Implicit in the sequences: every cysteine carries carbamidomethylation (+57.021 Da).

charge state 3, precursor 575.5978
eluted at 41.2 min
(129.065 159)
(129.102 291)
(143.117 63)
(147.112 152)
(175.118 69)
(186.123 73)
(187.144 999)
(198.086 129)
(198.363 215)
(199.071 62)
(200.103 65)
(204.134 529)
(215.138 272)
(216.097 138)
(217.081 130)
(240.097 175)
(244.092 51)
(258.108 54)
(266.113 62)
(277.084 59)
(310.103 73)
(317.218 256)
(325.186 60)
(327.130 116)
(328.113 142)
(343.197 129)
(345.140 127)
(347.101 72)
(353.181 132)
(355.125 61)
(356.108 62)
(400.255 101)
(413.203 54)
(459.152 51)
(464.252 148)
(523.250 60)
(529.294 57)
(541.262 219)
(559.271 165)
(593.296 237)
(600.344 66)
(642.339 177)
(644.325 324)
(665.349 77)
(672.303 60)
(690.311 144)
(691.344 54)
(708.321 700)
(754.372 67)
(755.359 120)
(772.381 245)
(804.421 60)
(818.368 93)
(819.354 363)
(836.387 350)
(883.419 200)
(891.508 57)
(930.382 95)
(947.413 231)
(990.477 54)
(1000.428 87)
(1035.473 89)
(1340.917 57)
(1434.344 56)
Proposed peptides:
1. TLQSEMAQQDEM(+15.99)IGK - 0.99
PTMs: oxidation on M12
Formula: C69H117N19O28S2
Calculated monoisotopic mass: 1723.7757 Da
Precursor mass error: -2.4 ppm
Intensity explained: 73%
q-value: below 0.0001
Neutral mass: 1723.772 Da
Explained peaks: y1-H2O = 129.102 | y1 = 147.112 | y2-H2O = 186.123 | a2 = 187.144 | internal QS-H2O = 198.086 | internal SE-H2O = 199.071 | internal AQ = 200.103 | y2 = 204.134 | b2 = 215.138 | internal QS = 216.097 | internal SE = 217.081 | internal QD = 244.092 | internal EM(+15.99) = 277.084 | y3 = 317.218 | b3-H2O = 325.186 | internal QSE-H2O = 327.130 | b3 = 343.197 | internal QSE = 345.140 | y4-CH4SO = 400.255 | b4-NH3 = 413.203 | y4 = 464.252 | y5-CH4SO = 529.294 | b5-H2O = 541.262 | b5 = 559.271 | y5 = 593.296 | y6-CH4SO = 644.325 | b6-H2O = 672.303 | b6 = 690.311 | y6 = 708.321 | y7-CH4SO = 772.381 | y7-H2O = 818.368 | y7-NH3 = 819.354 | y7 = 836.387 | y8-NH3 = 947.413 | y9 = 1035.473

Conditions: Sample from Schistosoma mansoni. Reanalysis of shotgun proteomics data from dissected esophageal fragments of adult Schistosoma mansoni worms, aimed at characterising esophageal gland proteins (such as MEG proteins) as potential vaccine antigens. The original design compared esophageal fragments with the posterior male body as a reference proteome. The sample: material: esophageal fragment of adult worm; time: adult, 45 days after mouse infection. Peptides were produced with trypsin as the protease. The spectra were recorded on Q Exactive HF.